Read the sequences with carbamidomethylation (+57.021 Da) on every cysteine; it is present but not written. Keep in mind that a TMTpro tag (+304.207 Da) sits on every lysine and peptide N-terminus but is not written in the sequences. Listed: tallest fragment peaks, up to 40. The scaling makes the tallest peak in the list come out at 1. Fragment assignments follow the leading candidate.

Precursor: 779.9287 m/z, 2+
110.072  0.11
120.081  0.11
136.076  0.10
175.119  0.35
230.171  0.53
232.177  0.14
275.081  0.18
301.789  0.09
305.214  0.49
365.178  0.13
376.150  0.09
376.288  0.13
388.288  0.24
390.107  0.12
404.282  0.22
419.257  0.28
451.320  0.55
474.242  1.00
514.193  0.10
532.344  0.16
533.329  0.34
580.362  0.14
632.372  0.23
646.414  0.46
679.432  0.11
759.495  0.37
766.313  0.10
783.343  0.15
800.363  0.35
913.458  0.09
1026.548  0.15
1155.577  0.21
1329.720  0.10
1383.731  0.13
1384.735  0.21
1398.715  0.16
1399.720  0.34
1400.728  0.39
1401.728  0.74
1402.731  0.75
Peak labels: 175.119 -> y1 | 474.242 -> y4 | 800.363 -> y7 | 913.458 -> y8 | 1026.548 -> y9 | 1155.577 -> y10 | 404.282 -> b1 | 533.329 -> b2 | 646.414 -> b3 | 759.495 -> b4 | 1384.735 -> b10 | 783.343 -> y7-NH3 | 376.288 -> a1 | 305.214 -> intact tag
First choice: VEIIPNDQGNR
ID confidence: 99%
Monoisotopic mass: 1557.8436 Da
Precursor mass error: -0.5 ppm
Explained intensity: 42%
Cleavages seen: 6 of 10
Order taken from the database: P5-D7, Q8-N10

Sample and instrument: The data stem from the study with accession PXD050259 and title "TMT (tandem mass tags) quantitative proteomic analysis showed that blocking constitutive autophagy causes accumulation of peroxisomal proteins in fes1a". Organism(s): Arabidopsis thaliana. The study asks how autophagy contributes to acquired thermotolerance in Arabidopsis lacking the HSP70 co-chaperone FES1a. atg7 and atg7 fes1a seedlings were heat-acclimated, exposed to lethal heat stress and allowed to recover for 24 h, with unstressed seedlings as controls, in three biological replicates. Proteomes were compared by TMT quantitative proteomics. Experimental condition: material: seedlings; medium: MS solid medium. Proteins were digested with trypsin. The instrument was Q Exactive HF, and the fragmentation method was HCD.